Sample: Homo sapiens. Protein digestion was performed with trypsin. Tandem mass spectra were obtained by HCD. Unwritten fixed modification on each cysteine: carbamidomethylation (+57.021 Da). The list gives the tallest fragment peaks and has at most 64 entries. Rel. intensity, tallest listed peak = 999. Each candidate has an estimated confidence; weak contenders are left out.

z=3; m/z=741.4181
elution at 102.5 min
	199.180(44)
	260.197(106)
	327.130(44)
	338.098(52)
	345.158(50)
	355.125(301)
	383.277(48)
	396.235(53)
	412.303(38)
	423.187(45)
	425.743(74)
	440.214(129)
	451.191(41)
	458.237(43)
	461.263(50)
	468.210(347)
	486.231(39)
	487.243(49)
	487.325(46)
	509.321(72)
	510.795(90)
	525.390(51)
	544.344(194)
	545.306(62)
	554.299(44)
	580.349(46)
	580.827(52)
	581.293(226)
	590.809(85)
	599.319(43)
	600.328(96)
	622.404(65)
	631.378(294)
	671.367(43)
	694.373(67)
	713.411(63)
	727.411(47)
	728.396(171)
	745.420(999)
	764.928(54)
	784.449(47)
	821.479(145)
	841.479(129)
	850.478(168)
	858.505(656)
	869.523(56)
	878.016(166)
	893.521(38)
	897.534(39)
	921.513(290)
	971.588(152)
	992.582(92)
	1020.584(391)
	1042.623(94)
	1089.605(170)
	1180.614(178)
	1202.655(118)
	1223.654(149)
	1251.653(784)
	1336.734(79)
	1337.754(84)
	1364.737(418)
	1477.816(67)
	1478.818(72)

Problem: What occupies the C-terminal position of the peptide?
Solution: The residue is lysine (K).

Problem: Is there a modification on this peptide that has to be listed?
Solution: Yes. Modification entry: cyclisation to pyroglutamate on the N-terminus.

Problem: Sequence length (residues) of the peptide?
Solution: It contains 21 residues.

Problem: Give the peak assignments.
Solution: 260.197 y2, 487.325 y5, 544.344 y6, 631.378 y7, 745.420 y8, 858.505 y9, 971.588 y10, 1042.623 y11, 1202.655 y12, 764.928 y15(2+), 821.479 y16(2+), 878.016 y17(2+), 355.125 b3, 468.210 b4, 581.293 b5, 694.373 b6, 850.478 b7, 425.743 b7(2+), 921.513 b8, 461.263 b8(2+), 1020.584 b9, 510.795 b9(2+), 1180.614 b10, 590.809 b10(2+), 1251.653 b11, 1364.737 b12, 1477.816 b13, 727.411 y8-H2O, 728.396 y8-NH3, 841.479 y9-NH3, 338.098 b3-NH3, 327.130 a3, 440.214 a4, 893.521 a8, 992.582 a9, 1223.654 a11, 1336.734 a12, 345.158 int CAL, 383.277 int ILR, 487.243 int RAVC, 1478.818 b13 13C

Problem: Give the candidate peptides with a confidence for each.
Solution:
1. [-17.0265]-QNEIILRAVCALLNSGGGIIK - very strong, 99%

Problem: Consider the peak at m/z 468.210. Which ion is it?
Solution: The peak at m/z 468.210 is assigned to b4, which represents the first 4 residues (QNEI), charge 1+.